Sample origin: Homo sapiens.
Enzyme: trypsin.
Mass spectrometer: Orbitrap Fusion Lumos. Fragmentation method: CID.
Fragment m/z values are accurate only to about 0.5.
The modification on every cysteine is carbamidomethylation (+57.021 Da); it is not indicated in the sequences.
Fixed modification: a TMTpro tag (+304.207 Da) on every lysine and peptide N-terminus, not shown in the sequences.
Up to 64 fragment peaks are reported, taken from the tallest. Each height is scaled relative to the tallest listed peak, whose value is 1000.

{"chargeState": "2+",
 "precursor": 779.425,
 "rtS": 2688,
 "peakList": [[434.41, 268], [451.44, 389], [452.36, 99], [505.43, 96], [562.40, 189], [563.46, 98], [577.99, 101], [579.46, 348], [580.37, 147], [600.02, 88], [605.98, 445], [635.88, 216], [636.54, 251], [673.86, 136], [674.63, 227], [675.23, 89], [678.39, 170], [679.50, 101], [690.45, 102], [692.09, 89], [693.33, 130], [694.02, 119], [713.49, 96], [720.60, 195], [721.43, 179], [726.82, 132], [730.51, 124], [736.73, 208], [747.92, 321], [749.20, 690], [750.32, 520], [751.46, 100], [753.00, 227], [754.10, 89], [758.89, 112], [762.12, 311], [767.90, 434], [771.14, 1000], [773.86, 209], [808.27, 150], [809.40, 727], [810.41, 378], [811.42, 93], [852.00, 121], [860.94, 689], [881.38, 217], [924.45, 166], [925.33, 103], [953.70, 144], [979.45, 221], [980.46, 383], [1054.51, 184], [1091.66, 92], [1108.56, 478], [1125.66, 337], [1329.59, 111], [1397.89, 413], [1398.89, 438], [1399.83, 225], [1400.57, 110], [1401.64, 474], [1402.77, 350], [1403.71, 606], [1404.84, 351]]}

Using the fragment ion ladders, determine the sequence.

In neutral form, the 2+ precursor at m/z 779.425 has a mass of 1556.835 Da.

y-ion series, C-terminus onward, starting at 19.018 (water plus a proton):
y1 451.44: +432.42 = K(+304.21)
y2 579.46: +128.02 = Q
y3 678.39: +98.93 = V
y4 809.40: +131.01 = M
y5 924.45: +115.05 = D
Delta mass, final y ion to intact peptide (MH+): 633.39 = an unread stretch

Beginning at a proton (1.007), read the b ions from the N-terminus:
b1 434.41: +433.40 = E with the terminal +304.21
b2 505.43: +71.02 = A
b4 749.20: +243.77 = a mass that would fit D + E, or F + P, or L/I + M, or M(+15.99) + P
b6 979.45: +230.25 = a mass that would fit D + D, or E + T, or M + V
From: last b ion; to: whole peptide (MH+ - H2O); difference: 560.38 = a mass that would fit K(+304.21) + Q

Joining the ladders at b 505.43 and y 924.45: 128.97 = E

Peptide matched to the spectrum: EAEDMVQK, computed mass 1556.837 Da.

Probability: 99%
Interpreted peaks:
y4+	809.40
b4+	749.20
y1+	451.44
y4+ isotope	810.41
y2+	579.46
b1+	434.41
b6+	979.45
y2-NH3+	562.40
y3+	678.39
y5+	924.45
y2+ isotope	580.37
y5+ isotope	925.33
y1+ isotope	452.36
b2+	505.43